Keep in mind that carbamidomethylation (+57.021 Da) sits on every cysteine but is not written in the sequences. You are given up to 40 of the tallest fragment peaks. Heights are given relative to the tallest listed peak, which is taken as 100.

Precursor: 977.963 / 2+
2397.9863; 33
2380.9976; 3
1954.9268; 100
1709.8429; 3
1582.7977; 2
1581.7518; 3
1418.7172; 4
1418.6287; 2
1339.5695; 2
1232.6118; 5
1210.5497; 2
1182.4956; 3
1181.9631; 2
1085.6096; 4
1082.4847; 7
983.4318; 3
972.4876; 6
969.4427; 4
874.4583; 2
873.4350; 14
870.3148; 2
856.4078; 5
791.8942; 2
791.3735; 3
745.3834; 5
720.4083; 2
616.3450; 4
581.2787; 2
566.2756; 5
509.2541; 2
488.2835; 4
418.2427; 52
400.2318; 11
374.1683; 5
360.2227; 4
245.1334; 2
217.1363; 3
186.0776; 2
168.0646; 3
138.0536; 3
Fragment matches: {"360.2227": "y3 +NVK", "488.2835": "y4 +Q", "616.3450": "y5 +Q", "745.3834": "y6 +E", "873.4350": "y7 +Q", "1085.6096": "y9 +LV", "1232.6118": "y10 +M(ox)", "1418.7172": "y12 +GE", "1581.7518": "y13 +Y", "791.3735": "y13++", "245.1334": "b2 +LM", "374.1683": "b3 +E", "983.4318": "b8", "1082.4847": "b9 +V", "1210.5497": "b10 +Q", "1339.5695": "b11 +E", "856.4078": "y7-NH3", "217.1363": "a2", "969.4427": "parent-NH3++", "1954.9268": "parent"}
Candidates, best first: {"LMEYGEM(ox)LVQEQQNVK": 0.99}
Mods: oxidation on M7
Elemental formula: C83H135N21O29S2
Matched intensity: 56%
Cleavages seen: 11 of 15
Neutral mass: 1953.911 Da
Stretches of unproven order: L1-M2, G5-E6, N14-K16

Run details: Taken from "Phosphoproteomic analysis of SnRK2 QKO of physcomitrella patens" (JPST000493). Phosphopeptide analysis by LC-MS/MS on a TripleTOF 5600; identification with Mascot and label-free quantification with Skyline. Sample details: organism: Physcomitrella patens. Digestion was done with trypsin. Mass spectrometer used: TripleTOF 5600.